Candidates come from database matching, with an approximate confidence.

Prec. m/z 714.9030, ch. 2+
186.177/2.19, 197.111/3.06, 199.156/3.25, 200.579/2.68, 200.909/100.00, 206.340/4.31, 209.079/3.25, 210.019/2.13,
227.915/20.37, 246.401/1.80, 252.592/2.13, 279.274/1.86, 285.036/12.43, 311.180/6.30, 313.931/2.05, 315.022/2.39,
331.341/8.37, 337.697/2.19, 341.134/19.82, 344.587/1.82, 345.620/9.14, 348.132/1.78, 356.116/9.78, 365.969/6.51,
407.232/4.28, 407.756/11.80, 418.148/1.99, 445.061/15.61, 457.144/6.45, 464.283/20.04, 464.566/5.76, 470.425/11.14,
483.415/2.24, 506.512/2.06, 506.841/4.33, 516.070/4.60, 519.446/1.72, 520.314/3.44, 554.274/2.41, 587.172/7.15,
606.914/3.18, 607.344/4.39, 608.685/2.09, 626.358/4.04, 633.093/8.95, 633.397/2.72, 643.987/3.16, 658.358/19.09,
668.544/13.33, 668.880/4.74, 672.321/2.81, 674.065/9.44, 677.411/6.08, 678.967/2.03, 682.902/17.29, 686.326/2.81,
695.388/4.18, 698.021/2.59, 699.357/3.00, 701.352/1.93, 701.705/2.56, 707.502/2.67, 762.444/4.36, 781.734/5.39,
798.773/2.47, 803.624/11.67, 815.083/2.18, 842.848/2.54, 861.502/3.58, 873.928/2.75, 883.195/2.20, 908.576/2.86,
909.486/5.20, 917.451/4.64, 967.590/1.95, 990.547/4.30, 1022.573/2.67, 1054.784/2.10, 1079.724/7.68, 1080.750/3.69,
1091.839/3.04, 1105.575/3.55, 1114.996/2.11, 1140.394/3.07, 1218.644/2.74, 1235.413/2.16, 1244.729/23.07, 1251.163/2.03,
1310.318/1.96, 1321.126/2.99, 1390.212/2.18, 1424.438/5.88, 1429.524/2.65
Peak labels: {"y3 +IM[+15.9949]K": 407.23, "y4 +L": 520.31, "y5 +L": 633.40, "y6 +E": 762.44, "y7 +V": 861.50, "y8 +E": 990.55, "y9 +D": 1105.58, "y10 +L": 1218.64, "y11++ +P": 658.36, "b8": 909.49, "b9 +L": 1022.57, "y11-CH4SO++": 626.36, "parent-CH4SO++": 682.90}
Proposed peptide: IPLDEVELLIM[+15.9949]K (confidence 0.90)
PTMs: oxidation on M11
Calculated mass: 1427.7946 Da
Matched intensity: 13%
Bond coverage: 9 of 11
Protein match: 26S proteasome non-ATPase regulatory subunit 13 (693113, Q2F5J1)
Location: 310-321
Neutral mass: 1427.791 Da

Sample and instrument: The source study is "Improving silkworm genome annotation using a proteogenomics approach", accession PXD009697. Source organism: Bombyx mori. The enzyme used for digestion was trypsin. Mass spectrometer: LTQ Orbitrap.